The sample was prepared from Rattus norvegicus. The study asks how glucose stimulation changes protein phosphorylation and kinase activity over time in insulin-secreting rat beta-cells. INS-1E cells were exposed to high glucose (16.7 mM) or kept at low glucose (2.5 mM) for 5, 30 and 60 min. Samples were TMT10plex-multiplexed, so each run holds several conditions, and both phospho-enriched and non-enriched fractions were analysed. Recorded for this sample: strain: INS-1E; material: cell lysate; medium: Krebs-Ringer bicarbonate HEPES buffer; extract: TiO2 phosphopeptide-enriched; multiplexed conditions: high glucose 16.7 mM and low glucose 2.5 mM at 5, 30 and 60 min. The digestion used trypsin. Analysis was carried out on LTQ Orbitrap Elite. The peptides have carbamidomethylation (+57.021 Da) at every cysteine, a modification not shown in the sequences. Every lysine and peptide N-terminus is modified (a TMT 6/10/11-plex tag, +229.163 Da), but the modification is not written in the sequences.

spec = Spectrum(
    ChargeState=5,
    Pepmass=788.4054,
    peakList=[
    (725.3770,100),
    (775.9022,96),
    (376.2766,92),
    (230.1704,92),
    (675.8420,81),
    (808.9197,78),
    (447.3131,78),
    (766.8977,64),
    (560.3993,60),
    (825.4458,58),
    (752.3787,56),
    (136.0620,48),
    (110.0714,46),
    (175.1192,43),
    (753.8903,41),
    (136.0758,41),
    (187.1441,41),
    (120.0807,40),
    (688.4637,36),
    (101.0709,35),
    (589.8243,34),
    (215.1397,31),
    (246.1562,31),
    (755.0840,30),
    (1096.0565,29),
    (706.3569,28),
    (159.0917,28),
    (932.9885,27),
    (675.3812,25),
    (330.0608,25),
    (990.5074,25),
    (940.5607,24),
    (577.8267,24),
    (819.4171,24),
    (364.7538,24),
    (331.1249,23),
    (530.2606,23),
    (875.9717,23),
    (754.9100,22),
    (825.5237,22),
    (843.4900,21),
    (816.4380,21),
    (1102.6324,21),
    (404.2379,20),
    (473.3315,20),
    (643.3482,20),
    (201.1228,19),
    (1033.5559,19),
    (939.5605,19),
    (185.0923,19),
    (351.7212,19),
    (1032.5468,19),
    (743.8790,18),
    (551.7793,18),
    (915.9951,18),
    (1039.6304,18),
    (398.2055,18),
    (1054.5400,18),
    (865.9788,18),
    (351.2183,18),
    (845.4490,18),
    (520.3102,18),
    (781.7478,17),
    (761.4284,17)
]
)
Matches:
* MMVDKDGDVTVTNDGATILSMMDVDHQIAK (near certain)
Modified residues: only the fixed ones
Elemental formula: C158[13C]12H284N39[15N]3O55S4
Monoisotopic mass: 3936.9914 Da
Precursor error: -0.2 ppm
Explained intensity: 66%
Bond coverage: 21 of 29
Protein match: T-complex protein 1 subunit epsilon (Cct5, Q68FQ0)
Residues: 60-89
Neutral mass: 3936.991 Da
Order taken from the database: M1-D4, K5-D6, G7-D8, G15-A16, T17-I18, S20-M21
Fragment matches:
b9++	725.3770
b10++	775.9022
y1+	376.2766
tag ion	230.1704
b8++	675.8420
y12++	808.9197
y2+	447.3131
b10-H2O++	766.8977
y3+	560.3993
b11++	825.4458
y11++	752.3787
imm. H	110.0714
int(TI-CO)	187.1441
y4+	688.4637
imm. Q	101.0709
b6++	589.8243
int(TI)	215.1397
b17-H2O++	1096.0565
b4+	706.3569
b13++	932.9885
b14++	990.5074
y6+	940.5607
y8++	577.8267
int(TND)	331.1249
b12++	875.9717
y5+	825.5237
b11-H2O++	816.4380
y9++	643.3482
int(VT)	201.1228
y11-NH3++	743.8790
y14++	915.9951
y7+	1039.6304
b16++	1054.5400
y7++	520.3102